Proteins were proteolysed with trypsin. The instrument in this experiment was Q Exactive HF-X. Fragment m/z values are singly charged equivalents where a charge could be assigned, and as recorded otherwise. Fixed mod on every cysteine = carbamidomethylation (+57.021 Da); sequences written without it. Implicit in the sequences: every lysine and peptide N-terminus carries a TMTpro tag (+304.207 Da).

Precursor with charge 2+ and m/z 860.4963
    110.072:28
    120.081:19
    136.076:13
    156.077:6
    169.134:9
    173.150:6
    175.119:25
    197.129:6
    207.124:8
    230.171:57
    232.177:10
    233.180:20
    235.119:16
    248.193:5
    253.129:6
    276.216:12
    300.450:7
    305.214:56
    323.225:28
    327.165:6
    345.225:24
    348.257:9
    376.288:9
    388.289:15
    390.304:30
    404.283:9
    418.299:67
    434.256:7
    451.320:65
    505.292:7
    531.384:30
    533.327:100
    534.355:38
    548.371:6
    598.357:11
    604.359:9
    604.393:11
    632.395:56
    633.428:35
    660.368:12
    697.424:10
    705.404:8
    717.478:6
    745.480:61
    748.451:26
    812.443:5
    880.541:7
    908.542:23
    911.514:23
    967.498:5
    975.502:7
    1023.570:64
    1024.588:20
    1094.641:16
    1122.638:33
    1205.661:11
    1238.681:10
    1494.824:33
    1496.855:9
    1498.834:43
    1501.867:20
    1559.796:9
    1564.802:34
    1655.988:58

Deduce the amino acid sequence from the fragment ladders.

The precursor ion at m/z 860.4963 carries charge 2+, so its neutral mass is 1718.978 Da.

y series | from C-terminus | start H2O + H+ (19.018):
y1 451.320: +432.302 = K(+304.21)
y2 598.357: +147.037 = M(+15.99)
y3 697.424: +99.067 = V
Interval from the last y ion to the full peptide (MH+): 1022.56 = a gap that this step does not resolve

In the b series, reading runs from the N-terminus and begins at a proton (1.007):
b1 418.299: +417.292 = L/I with the terminal +304.21
b2 533.327: +115.028 = D
b3 632.395: +99.068 = V
b4 745.480: +113.085 = L/I
b5 908.542: +163.062 = Y
b6 1023.570: +115.028 = D
b7 1122.638: +99.068 = V
What remains between the final b ion and the whole peptide (MH+, less water)? 579.34 = perhaps K(+304.21) + M(+15.99) (order unknown)

The peptide matched here is LDVLYDVM(ox)K; its mass is calculated as 1718.977 Da. Caveat: nothing in these steps tells L from I.

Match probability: 0.99
Fragment annotation:
136.08 Y immonium
305.21 whole tag
390.30 a1
418.30 b1
451.32 y1
533.33 b2
534.36 y2-64
598.36 y2
604.39 a3
632.40 b3
633.43 y3-64
697.42 y3
745.48 b4
748.45 y4-64
908.54 b5
911.51 y5-64
1023.57 b6
1094.64 a7
1122.64 b7